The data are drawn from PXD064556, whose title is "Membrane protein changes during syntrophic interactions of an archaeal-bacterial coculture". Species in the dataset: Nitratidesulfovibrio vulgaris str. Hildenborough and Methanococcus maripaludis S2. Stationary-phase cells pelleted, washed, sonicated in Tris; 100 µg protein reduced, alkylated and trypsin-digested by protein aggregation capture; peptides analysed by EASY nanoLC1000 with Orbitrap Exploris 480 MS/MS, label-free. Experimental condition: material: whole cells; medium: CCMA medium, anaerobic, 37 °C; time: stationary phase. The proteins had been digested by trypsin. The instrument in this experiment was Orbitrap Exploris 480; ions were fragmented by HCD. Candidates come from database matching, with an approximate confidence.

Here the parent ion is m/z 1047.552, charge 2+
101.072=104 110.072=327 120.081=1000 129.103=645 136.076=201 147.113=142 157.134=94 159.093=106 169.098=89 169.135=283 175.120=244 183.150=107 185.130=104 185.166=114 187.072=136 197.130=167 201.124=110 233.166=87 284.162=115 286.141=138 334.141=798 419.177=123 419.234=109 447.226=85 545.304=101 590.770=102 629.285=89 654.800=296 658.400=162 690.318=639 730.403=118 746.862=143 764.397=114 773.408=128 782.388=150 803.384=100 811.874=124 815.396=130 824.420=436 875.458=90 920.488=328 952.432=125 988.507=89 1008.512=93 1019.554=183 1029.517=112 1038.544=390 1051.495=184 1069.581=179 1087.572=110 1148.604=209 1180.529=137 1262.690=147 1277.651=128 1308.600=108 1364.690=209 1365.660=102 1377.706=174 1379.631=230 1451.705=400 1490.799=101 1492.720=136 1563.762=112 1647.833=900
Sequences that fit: {"QTDMKLDSFANLEEILVK": "strong, 90%"}
Formula: C92H152N22O31S | Backbone bonds with an ion: 6 of 17 | Protein's organism: Nitratidesulfovibrio vulgaris | Residues the ladder does not order: Q1-D3, M4-K5, S8-E14, I15-V17
Marked peaks: {"y1": 147.113, "y11": 1262.690, "y12": 1377.706, "y13": 1490.799, "y15^2": 875.458, "b14^2": 811.874, "y1-18": 129.103, "a1": 101.072, "precursor-18^2": 1038.544, "imm(F)": 120.081}